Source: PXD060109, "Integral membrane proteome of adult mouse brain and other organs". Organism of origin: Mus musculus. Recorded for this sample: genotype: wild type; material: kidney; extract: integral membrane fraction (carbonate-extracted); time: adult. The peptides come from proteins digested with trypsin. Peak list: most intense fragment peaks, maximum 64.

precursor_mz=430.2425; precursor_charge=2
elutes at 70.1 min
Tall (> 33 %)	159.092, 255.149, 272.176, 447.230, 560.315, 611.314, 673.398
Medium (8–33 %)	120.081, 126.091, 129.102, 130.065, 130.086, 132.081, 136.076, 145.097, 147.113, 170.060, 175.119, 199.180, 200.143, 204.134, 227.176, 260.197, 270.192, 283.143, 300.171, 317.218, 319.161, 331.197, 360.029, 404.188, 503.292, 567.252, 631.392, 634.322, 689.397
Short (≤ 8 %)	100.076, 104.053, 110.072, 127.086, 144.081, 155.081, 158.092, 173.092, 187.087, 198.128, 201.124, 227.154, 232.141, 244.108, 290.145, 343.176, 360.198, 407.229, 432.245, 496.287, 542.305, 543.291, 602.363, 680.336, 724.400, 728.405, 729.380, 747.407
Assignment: WLLSQGR, 50%; or WLISQGR, 50%
Observed mass: 858.470 Da
Fragment ions, taking the likeliest candidate: y1 at 175.119; y2 at 232.141; y3 at 360.198; y4 at 447.230; y5 at 560.315; y6 at 673.398; b2 at 300.171; y1-NH3 at 158.092; y3-NH3 at 343.176; y5-H2O at 542.305; y5-NH3 at 543.291; b5-NH3 at 611.314; a2 at 272.176; int. LL-CO at 199.180; int. LS at 201.124; int. LL at 227.176; imm. W at 159.092
Likely also present: RLPEDLYNDR [z=3] - b2 at 270.192; y2 at 290.145; y3 at 404.188; b4 at 496.287; y4 at 567.252; y5 at 680.336; b6 at 724.400